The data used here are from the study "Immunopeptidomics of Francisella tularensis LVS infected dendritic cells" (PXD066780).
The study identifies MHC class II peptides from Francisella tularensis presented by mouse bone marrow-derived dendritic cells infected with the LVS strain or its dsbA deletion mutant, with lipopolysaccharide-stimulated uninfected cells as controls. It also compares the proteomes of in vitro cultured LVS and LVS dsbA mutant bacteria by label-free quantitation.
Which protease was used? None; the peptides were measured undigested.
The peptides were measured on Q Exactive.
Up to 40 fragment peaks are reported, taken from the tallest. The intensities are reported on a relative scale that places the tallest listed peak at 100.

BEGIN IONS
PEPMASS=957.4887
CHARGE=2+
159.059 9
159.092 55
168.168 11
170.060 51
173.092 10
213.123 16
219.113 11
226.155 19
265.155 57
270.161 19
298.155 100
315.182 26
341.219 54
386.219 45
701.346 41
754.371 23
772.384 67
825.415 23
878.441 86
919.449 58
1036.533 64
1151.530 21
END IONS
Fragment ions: immonium W 159.092, internal TA 173.092, internal AF 219.113, internal PK 226.155, y2 265.155, b2-17 298.155, b2 315.182, b3 386.219, b13^2 754.371, b15^2 825.415, b7 878.441, y10 1036.533
Call: WKALYTDPKSSETAAFV (confidence 90%)
Mods: none | Calculated monoisotopic mass: 1912.9571 Da | Error: +3.0 ppm | Matched intensity: 60% | Cleavages seen: 5 of 16 | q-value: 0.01 | From protein: Retinoid-inducible serine carboxypeptidase (Scpep1, Q920A5) | Position in protein: 399-415 | Species: Mus musculus